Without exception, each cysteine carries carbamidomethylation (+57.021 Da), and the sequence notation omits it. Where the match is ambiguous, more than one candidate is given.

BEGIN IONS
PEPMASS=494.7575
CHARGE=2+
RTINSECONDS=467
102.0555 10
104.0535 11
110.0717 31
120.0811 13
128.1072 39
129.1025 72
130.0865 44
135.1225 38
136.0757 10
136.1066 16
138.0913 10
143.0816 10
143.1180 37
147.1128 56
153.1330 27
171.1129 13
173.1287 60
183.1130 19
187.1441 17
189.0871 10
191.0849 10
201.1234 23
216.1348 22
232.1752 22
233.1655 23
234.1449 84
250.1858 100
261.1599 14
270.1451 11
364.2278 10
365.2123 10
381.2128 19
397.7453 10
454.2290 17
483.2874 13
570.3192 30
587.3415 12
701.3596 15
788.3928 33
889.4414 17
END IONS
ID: VTSMSTQTK[Label:13C(6)] (0.99)
Chemical formula: C33[13C]6H71N11O16S; Explained intensity: 32%; Cleavages seen: 6 of 8; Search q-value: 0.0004; Protein: Charged multivesicular body protein 2b (Chmp2b, Q8BJF9); Location: 82-90; Protein's organism: Mus musculus; Neutral mass: 987.500 Da
Peaks accounted for:
104.0535 → immonium M
135.1225 → y1-H2O
136.1066 → y1-NH3
153.1330 → y1
173.1287 → a2
183.1130 → b2-H2O
201.1234 → b2
270.1451 → b3-H2O
364.2278 → y3-H2O
365.2123 → y3-NH3
483.2874 → y4
570.3192 → y5
701.3596 → y6
788.3928 → y7
889.4414 → y8

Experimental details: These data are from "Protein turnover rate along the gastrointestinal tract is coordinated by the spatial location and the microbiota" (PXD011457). The sample material stems from Mus musculus. Sample details: treatment: germ-free. Digestion was done with trypsin. Peptides were fragmented with HCD.